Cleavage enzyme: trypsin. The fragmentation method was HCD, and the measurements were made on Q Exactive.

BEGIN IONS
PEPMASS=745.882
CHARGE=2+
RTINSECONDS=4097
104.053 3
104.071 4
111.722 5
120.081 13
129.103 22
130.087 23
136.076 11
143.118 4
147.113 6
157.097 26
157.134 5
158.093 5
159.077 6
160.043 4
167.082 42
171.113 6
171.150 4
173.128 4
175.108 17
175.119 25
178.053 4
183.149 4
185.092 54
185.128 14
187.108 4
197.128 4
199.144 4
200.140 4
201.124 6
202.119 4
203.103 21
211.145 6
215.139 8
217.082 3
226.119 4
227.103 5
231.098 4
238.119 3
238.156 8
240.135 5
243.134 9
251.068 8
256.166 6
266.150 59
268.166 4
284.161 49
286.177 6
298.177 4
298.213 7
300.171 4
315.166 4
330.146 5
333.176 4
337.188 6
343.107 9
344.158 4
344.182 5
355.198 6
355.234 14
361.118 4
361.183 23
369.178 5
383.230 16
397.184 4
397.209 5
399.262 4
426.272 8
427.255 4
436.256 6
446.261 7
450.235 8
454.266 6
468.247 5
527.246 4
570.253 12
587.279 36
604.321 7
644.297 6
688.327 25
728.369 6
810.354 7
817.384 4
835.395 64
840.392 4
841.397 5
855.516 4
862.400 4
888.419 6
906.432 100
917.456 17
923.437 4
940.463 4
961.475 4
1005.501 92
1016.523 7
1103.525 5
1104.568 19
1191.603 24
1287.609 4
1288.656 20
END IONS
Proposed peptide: none found
Neutral mass: 1489.749 Da